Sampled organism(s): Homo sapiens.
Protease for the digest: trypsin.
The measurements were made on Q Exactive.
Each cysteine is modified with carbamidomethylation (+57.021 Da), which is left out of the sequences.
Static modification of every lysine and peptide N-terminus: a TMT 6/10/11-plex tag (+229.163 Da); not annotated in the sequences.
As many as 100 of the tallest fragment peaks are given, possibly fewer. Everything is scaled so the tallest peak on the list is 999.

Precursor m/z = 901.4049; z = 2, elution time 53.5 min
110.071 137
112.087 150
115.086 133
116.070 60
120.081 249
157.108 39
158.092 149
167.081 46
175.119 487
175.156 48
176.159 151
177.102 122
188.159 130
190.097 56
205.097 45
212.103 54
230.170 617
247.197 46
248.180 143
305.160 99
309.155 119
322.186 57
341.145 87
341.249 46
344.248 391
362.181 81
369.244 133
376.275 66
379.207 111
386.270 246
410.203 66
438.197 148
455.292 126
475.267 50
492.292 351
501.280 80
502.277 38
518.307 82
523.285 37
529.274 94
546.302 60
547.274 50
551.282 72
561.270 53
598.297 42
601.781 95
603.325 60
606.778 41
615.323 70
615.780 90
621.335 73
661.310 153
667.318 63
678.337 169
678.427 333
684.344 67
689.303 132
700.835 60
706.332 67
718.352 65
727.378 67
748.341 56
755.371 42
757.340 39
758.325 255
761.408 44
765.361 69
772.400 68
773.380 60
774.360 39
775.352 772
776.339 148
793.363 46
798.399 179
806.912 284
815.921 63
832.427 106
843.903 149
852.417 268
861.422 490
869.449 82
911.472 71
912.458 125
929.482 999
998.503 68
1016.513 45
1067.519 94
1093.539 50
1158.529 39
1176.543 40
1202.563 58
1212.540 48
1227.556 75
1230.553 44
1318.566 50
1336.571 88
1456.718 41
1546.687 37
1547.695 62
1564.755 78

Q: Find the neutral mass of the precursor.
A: 1800.795 Da, calculated as (m/z − 1.00728) × 2.

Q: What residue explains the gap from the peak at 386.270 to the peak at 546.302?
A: Gap 160.032: cysteine (C) with carbamidomethylation, residue mass 160.031.

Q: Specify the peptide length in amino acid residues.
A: 12 residues long.

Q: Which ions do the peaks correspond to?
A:
175.119: y1 +R
322.186: y2 +F
379.207: y3 +G
492.292: y4 +L
621.335: y5 +E
832.427: y7 +PN
929.482: y8 +P
386.270: b1 +R
546.302: b2 +C
706.332: b3 +C
157.108: y1-H2O
158.092: y1-NH3
305.160: y2-NH3
362.181: y3-NH3
475.267: y4-NH3
603.325: y5-H2O
718.352: y6-NH3
911.472: y8-H2O
912.458: y8-NH3
998.503: y9-H3PO4
1158.529: y10-H3PO4
1318.566: y11-H3PO4
529.274: b2-NH3
689.303: b3-NH3
775.352: b4-H3PO4
1212.540: b8-H3PO4
606.778: b8-H3PO4²⁺
765.361: b11-H3PO4²⁺
518.307: a2
678.337: a3
852.417: p-H3PO4²⁺
177.102: internal-GF-CO
205.097: internal-GF
212.103: internal-PN
309.155: internal-PPN
341.145: internal-PNE
438.197: internal-PPNE
551.282: internal-PPNEL
112.087: Imm-R-NH3
120.081: Imm-F
230.170: whole tag

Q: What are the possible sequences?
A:
* RCCS[Phospho]PPNELGFR (very strong, 99%)

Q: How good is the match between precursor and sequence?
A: The calculated value is m/z 901.4075, and the resulting error is -2.8 ppm.

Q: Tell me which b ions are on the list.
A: b1, b2 and b3.

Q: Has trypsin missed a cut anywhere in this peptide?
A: 1, after R1.

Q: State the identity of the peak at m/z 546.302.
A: The peak at m/z 546.302 belongs to b2, i.e. the first 2 residues (RC), charge 1+.